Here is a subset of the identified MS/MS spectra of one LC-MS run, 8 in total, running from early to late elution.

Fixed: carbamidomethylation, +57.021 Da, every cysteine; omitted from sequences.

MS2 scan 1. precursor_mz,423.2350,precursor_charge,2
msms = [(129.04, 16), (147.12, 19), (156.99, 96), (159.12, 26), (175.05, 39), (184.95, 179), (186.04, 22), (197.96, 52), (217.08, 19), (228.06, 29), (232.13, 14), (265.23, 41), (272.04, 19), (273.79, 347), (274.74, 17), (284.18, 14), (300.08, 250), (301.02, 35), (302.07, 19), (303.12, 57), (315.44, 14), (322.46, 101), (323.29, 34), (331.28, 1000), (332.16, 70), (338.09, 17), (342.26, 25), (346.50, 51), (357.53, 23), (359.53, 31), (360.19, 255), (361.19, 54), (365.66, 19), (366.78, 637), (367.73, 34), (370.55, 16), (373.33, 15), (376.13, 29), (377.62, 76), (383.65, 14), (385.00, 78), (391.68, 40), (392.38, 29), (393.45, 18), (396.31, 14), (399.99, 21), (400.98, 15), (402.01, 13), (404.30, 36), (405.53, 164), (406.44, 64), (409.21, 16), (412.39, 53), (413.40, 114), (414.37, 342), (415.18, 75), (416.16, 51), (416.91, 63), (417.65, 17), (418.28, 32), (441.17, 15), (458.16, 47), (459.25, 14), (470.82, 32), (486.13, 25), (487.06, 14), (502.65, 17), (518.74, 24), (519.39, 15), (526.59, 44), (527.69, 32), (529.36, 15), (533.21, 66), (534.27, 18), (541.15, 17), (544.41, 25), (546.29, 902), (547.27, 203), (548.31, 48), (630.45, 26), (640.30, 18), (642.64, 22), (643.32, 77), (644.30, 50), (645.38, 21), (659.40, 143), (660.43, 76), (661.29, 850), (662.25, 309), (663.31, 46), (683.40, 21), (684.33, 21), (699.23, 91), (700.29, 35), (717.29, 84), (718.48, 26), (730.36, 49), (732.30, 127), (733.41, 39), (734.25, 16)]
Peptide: LADWGRK (99%)
Mods: none
Error: -0.1 ppm
Matched intensity: 67%
Source protein: Adenosylhomocysteinase (ahcY, B2U774)
Order not shown by the fragments: none
Assigned peaks:
303.12	y2
360.19	y3
546.29	y4
273.79	y4^2
661.29	y5
331.28	y5^2
732.30	y6
366.78	y6^2
184.95	b2
300.08	b3
486.13	b4
699.23	b6
643.32	y5-H2O
156.99	a2
414.37	parent-H2O^2
159.12	imm(W)
361.19	y3 13C
547.27	y4 13C
662.25	y5 13C
700.29	b6 13C
733.41	y6 13C

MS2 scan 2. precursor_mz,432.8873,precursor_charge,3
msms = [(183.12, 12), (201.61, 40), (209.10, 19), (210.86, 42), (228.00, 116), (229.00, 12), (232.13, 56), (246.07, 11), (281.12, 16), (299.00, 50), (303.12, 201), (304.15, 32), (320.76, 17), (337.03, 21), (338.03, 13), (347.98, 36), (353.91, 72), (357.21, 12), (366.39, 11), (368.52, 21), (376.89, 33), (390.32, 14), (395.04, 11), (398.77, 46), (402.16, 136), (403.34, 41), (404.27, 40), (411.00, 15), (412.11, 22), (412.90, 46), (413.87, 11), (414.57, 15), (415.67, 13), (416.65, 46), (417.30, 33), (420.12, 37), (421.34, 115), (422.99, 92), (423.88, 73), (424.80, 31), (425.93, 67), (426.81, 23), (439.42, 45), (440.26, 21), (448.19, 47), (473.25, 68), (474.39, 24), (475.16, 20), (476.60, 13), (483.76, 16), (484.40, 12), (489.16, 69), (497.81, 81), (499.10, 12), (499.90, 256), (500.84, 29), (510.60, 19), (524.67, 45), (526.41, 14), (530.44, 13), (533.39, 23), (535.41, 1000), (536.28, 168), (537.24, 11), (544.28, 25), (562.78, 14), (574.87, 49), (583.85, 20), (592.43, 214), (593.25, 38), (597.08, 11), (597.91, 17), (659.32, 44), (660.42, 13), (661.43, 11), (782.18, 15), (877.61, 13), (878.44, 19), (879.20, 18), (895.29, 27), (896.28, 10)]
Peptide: LNAMAHDAAVAGR (99%)
Mods: none
Error: -0.3 ppm
Matched intensity: 57%
Order not shown by the fragments: M4-A5, G12-R13
Assigned peaks:
232.13	y2
303.12	y3
402.16	y4
201.61	y4^2
473.25	y5
544.28	y6
659.32	y7
398.77	y8^2
499.90	y10^2
535.41	y11^2
592.43	y12^2
228.00	b2
895.29	b9
448.19	b9^2
497.81	b10^2
533.39	b11^2
412.11	b4-H2O
403.34	y4 13C
474.39	y5 13C
660.42	y7 13C
896.28	b9 13C

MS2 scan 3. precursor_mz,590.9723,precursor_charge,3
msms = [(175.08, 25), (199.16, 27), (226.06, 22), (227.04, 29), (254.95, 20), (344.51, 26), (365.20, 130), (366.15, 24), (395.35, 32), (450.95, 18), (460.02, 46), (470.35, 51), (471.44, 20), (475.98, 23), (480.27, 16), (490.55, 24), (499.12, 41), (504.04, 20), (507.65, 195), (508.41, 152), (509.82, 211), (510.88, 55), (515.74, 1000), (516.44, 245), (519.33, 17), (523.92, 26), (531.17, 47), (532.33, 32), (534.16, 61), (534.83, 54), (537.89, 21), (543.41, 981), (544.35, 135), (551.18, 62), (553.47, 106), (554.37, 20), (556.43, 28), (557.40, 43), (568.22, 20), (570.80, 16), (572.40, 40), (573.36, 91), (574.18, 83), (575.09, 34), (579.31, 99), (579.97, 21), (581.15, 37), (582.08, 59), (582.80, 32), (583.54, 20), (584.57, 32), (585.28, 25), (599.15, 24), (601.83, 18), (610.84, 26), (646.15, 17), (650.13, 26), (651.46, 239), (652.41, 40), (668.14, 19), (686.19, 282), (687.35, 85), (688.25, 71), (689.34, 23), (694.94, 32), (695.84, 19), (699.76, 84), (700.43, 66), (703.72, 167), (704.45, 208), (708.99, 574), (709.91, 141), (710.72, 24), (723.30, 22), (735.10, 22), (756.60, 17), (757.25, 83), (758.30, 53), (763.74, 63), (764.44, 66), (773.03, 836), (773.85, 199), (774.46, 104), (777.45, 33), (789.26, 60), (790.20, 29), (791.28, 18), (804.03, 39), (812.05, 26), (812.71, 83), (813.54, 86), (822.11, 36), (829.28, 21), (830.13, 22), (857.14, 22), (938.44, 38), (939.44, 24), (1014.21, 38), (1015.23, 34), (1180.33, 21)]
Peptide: LIKDSEAPQTHADFAK (99%)
Mods: none
Error: +0.1 ppm
Matched intensity: 59%
Source protein: ABC transporter substrate-binding protein (DEE74_13915, A0A2P4RF08)
Order not shown by the fragments: P8-Q9, T10-H11, A12-D13
Assigned peaks:
365.20	y3
551.18	y5
789.26	y7
507.65	y9^2
543.41	y10^2
651.46	y12^2
708.99	y13^2
773.03	y14^2
515.74	y14^3
553.47	y15^3
227.04	b2
470.35	b4
557.40	b5
686.19	b6
757.25	b7
610.84	b11^2
703.72	b13^2
777.45	b14^2
812.71	b15^2
699.76	y13-H2O^2
199.16	a2
366.15	y3 13C
471.44	b4 13C
687.35	b6 13C
758.30	b7 13C
790.20	y7 13C

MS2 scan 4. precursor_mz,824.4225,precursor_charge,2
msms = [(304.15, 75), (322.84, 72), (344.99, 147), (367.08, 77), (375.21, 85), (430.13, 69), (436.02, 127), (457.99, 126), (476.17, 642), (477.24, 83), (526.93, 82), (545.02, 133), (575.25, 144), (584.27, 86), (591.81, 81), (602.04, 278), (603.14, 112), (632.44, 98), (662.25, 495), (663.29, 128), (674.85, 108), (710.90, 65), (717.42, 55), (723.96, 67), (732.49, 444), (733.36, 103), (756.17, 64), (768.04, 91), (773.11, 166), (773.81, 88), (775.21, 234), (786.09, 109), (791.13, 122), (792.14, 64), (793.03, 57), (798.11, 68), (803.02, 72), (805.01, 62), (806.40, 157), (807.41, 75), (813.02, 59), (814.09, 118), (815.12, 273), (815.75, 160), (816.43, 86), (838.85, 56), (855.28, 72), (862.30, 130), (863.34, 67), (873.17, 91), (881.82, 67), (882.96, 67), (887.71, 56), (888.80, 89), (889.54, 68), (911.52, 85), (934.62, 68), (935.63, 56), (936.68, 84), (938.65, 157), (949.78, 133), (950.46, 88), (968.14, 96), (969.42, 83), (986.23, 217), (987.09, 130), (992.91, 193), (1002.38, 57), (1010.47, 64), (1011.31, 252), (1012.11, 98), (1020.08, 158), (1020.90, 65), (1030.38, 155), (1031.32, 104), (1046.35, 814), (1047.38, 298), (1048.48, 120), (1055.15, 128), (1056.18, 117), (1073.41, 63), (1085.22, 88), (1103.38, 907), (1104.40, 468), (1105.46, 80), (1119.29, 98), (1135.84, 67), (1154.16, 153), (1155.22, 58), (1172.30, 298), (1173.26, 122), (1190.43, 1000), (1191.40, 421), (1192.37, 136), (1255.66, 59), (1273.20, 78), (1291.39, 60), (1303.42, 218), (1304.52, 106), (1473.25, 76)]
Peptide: IACISGPSSLSVTAER (99%)
Mods: only the fixed ones
Error: +0.4 ppm
Matched intensity: 60%
Order not shown by the fragments: I1-A2, P7-S8, E15-R16
Assigned peaks:
304.15	y2
375.21	y3
476.17	y4
575.25	y5
662.25	y6
775.21	y7
862.30	y8
1046.35	y10
1103.38	y11
1190.43	y12
1303.42	y13
732.49	y14^2
344.99	b3
457.99	b4
545.02	b5
602.04	b6
786.09	b8
873.17	b9
986.23	b10
1073.41	b11
1172.30	b12
855.28	b9-H2O
430.13	a4
768.04	b8-H2O or y15^2
815.12	parent-H2O^2
477.24	y4 13C
603.14	b6 13C
663.29	y6 13C
863.34	y8 13C
987.09	b10 13C
1047.38	y10 13C
1104.40	y11 13C
1173.26	b12 13C
1191.40	y12 13C
1304.52	y13 13C

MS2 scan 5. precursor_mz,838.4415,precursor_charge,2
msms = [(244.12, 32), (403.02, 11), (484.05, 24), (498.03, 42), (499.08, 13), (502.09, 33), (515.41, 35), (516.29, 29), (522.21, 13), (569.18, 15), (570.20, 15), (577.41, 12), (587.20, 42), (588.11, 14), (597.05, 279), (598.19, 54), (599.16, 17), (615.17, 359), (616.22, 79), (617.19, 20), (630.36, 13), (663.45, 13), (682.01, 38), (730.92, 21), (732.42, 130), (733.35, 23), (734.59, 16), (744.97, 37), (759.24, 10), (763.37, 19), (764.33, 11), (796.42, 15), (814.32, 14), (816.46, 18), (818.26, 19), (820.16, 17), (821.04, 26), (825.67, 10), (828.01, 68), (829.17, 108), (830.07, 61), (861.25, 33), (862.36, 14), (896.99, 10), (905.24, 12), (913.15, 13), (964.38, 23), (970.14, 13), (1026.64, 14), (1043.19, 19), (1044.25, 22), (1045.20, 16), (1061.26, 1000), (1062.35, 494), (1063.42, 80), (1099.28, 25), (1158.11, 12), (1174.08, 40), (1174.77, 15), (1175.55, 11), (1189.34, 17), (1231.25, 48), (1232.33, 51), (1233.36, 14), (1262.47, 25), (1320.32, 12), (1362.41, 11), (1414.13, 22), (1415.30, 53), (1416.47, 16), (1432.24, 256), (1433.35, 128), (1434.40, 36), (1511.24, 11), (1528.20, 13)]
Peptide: IVTMGIPSNGEYGIPK (99%)
Mods: none
Error: +2.0 ppm
Matched intensity: 61%
Source protein: Malate dehydrogenase (mdh, B2U705)
Order not shown by the fragments: I1-V2, T3-G5, S8-E11, G13-I14, P15-K16
Assigned peaks:
244.12	y2
964.38	y9
1061.26	y10
732.42	y14^2
502.09	b5
615.17	b6
1099.28	b11
1262.47	b12
1044.25	y10-NH3
484.05	b5-H2O
597.05	b6-H2O
587.20	a6
829.17	parent-H2O^2
598.19	b6-H2O 13C
1045.20	y10-NH3 13C
1062.35	y10 13C

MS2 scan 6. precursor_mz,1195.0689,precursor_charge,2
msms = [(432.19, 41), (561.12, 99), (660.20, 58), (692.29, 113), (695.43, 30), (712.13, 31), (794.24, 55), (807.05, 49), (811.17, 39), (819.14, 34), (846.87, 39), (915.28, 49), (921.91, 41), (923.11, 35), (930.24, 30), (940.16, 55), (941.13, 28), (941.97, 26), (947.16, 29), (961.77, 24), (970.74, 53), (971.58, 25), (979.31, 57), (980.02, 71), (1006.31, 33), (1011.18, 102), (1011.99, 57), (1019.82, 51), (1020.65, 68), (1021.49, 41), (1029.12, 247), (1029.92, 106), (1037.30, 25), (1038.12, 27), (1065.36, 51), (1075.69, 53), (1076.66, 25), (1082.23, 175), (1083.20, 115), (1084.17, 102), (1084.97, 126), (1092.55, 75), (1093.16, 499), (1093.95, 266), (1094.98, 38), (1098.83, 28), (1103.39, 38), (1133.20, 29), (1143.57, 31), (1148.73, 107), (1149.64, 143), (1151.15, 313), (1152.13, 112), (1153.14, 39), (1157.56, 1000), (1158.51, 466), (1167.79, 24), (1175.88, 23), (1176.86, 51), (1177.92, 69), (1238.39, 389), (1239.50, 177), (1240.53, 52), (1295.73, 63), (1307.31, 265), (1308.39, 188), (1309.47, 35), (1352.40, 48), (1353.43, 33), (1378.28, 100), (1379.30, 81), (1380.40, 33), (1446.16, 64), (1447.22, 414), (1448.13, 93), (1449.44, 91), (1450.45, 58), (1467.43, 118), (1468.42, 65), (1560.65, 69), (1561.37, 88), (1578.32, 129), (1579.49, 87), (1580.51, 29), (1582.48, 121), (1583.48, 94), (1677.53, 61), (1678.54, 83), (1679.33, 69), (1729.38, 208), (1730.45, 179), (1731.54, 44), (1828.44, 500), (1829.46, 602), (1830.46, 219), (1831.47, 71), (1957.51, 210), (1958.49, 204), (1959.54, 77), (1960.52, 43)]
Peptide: ANAVQEVVEAARGGDDFVEVQEG (99%)
Mods: none
Error: +1.6 ppm
Matched intensity: 60%
Source protein: Small ribosomal subunit protein uS2 (rpsB, B2UB06)
Order not shown by the fragments: A1-V7, V20-E22
Assigned peaks:
561.12	y5
807.05	y7
1151.15	y11
1307.31	y12
1378.28	y13
1578.32	y15
1677.53	y16
712.13	b7
811.17	b8
940.16	b9
1011.18	b10
1082.23	b11
1238.39	b12
1352.40	b14
1467.43	b15
1582.48	b16
1729.38	b17
1828.44	b18
1957.51	b19
1157.56	b22^2
1133.20	y11-H2O
1561.37	y15-NH3
794.24	b8-NH3
1065.36	b11-NH3
1093.16	b21^2 or y21-H2O^2
1449.44	y14 or b15-H2O
941.13	b9 13C
1011.99	b10 13C
1083.20	b11 13C
1152.13	y11 13C
1239.50	b12 13C
1308.39	y12 13C
1353.43	b14 13C
1379.30	y13 13C
1468.42	b15 13C
1579.49	y15 13C
1583.48	b16 13C
1730.45	b17 13C
1829.46	b18 13C
1958.49	b19 13C

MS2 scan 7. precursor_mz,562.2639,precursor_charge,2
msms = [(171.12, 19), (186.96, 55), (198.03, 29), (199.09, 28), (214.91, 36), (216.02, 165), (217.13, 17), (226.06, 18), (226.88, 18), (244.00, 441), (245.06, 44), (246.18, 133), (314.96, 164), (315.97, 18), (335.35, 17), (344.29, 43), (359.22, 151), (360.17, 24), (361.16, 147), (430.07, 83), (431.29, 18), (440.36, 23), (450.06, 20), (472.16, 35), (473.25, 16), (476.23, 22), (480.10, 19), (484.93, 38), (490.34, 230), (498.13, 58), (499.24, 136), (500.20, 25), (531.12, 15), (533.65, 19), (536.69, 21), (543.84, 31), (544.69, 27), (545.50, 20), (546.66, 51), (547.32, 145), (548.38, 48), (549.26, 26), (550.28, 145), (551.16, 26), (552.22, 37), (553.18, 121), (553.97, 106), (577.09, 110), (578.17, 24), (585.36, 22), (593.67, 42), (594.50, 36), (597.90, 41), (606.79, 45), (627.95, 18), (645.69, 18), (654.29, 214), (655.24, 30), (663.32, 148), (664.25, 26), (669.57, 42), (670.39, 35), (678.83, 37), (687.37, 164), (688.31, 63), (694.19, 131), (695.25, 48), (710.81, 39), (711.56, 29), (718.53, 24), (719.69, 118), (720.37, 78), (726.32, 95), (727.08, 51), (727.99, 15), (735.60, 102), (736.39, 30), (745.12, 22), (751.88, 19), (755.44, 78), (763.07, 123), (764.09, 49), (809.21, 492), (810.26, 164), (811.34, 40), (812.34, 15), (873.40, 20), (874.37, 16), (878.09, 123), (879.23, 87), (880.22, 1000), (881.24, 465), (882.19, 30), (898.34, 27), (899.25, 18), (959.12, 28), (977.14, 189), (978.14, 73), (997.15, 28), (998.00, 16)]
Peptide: GWADFWDVK (99%)
Mods: none
Error: -0.2 ppm
Matched intensity: 56%
Order not shown by the fragments: G1-W2
Assigned peaks:
246.18	y2
361.16	y3
547.32	y4
694.19	y5
809.21	y6
880.22	y7
244.00	b2
314.96	b3
430.07	b4
577.09	b5
763.07	b6
878.09	b7
977.14	b8
745.12	b6-H2O
216.02	a2
553.18	parent-H2O^2
548.38	y4 13C
578.17	b5 13C
695.25	y5 13C
764.09	b6 13C
810.26	y6 13C
879.23	b7 13C
881.24	y7 13C
978.14	b8 13C

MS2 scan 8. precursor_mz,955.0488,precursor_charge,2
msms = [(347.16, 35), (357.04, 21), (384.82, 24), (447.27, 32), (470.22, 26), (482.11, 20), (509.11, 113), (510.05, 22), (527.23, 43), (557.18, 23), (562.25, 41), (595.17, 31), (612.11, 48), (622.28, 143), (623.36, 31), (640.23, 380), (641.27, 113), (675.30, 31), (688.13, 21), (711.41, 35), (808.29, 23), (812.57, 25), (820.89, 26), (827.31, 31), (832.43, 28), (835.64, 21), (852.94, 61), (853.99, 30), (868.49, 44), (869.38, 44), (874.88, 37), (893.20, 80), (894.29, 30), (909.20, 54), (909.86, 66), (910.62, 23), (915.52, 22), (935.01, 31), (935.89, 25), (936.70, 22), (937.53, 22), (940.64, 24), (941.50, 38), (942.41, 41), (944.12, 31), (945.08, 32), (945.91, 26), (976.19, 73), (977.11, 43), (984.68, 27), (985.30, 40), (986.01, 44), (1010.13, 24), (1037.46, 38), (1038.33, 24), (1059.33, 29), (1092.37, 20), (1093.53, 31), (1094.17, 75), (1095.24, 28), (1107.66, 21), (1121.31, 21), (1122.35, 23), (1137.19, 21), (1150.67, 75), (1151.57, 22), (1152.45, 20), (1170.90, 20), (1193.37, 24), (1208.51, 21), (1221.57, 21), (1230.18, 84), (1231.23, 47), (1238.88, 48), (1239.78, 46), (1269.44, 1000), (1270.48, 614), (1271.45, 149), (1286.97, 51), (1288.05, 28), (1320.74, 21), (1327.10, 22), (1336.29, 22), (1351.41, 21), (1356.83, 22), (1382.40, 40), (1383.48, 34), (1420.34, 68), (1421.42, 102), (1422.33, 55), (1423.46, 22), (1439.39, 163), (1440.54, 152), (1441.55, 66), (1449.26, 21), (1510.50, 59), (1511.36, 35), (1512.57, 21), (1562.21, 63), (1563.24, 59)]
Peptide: LGDLAGLPIEEIDLLSLK (99%)
Mods: none
Error: +0.6 ppm
Matched intensity: 49%
Source protein: Large ribosomal subunit protein uL15 (rplO, A0A1C0XEX4)
Order not shown by the fragments: L1-A5, G6-L7, P8-I9, E10-I12, D13-L15, S16-K18
Assigned peaks:
347.16	y3
688.13	y6
1059.33	y9
1269.44	y11
1439.39	y13
640.23	b7
1221.57	b12
509.11	b6-H2O
622.28	b7-H2O
612.11	a7
1421.42	a14 or y13-H2O
510.05	b6-H2O 13C
623.36	b7-H2O 13C
641.27	b7 13C
1270.48	y11 13C
1440.54	y13 13C

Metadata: Cleaved with trypsin. Instrument used: LTQ Orbitrap. Fragment masses are of low resolution, good to about 0.5 m/z.